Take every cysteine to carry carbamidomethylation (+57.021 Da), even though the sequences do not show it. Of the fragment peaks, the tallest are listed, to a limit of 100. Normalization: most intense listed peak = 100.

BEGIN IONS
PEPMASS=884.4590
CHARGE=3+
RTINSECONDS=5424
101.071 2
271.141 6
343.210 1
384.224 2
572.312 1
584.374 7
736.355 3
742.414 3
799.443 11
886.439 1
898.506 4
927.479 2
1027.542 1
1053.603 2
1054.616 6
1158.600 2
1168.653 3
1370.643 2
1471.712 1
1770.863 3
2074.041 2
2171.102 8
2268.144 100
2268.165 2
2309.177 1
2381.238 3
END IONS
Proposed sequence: AAQLPPPFDRELSAMEVGGITQPAR
Confidence: fairly high
Elemental formula: C116H187N33O36S | Calculated monoisotopic mass: 2650.3537 Da | Precursor mass error: +0.5 ppm | Cleavages seen: 11 of 24 | Stretches of unproven order: A1-Q3, P7-A14, G19-I20, T21-Q22, P23-R25
Matched peaks:
y21: 2268.144
y8: 799.443
y20: 2171.102
b3: 271.141
y9: 898.506
y22: 2381.238
y7: 742.414
b4: 384.224
Q immonium: 101.071
y11: 1158.600
y19: 2074.041
y10: 1027.542
y5: 572.312
b22: 2309.177
y3: 343.210

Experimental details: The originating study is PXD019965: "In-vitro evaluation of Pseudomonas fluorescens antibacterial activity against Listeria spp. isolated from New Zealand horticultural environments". This sample is of Pseudomonas fluorescens origin. Cultures grown 24 h in BHI broth, pelleted; whole-cell lysates urea-denatured, cysteines alkylated with iodoacetamide, trypsin digested; nanoLC-MS/MS on TripleTOF 6600 with information-dependent acquisition, ProteinPilot search against UniProt P. fluorescens. Experimental condition: material: cells; medium: BHI broth; time: 24 h growth; extract: whole-cell lysate, tryptic digest. Digested with trypsin. Spectra from TripleTOF 6600.